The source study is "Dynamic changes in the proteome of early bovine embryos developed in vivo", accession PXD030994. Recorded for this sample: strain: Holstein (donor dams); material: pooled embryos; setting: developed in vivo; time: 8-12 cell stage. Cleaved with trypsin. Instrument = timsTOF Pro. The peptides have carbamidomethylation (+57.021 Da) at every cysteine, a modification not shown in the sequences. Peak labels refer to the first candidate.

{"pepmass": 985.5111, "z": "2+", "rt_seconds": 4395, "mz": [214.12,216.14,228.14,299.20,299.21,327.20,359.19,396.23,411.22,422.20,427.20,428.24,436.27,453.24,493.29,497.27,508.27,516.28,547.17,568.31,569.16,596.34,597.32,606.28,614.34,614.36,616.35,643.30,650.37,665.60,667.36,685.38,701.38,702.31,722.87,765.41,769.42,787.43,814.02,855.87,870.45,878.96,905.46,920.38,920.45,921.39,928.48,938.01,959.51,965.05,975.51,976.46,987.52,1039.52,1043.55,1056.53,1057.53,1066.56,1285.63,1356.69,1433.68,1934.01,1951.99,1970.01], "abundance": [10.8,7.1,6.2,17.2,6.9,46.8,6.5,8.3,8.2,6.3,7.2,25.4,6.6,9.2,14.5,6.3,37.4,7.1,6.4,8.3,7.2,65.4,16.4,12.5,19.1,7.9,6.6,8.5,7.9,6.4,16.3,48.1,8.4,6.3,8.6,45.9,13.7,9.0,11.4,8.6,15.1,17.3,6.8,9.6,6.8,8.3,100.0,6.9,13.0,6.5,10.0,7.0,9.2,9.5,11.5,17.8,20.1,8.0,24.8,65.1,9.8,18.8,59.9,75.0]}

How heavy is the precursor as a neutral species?
With 1.00728 as the proton mass, (m/z − 1.00728) × 2 = 1969.008 Da.

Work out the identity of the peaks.
| m/z | ion |
|---|---|
| 508.27 | y4+ |
| 765.41 | y7+ +GTV |
| 928.48 | y8+ +Y |
| 1056.53 | y9+ +Q |
| 1285.63 | y11+ +TQ |
| 1356.69 | y12+ +A |
| 878.96 | y16++ |
| 214.12 | b2+ +NV |
| 327.20 | b3+ +L |
| 428.24 | b4+ +T |
| 614.34 | b6+ +SV |
| 685.38 | b7+ +A |
| 1039.52 | y9-NH3+ |
| 870.45 | y16-NH3++ |
| 411.22 | b4-NH3+ |
| 497.27 | b5-H2O+ |
| 596.34 | b6-H2O+ |
| 597.32 | b6-NH3+ |
| 299.20 | a3+ |
| 1970.01 | precursor+ |
| 359.19 | internal TSVA |
| 1057.53 | y9+ 13C |

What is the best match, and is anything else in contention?
#1 NVLTSVATQQYGTVFVDK | very strong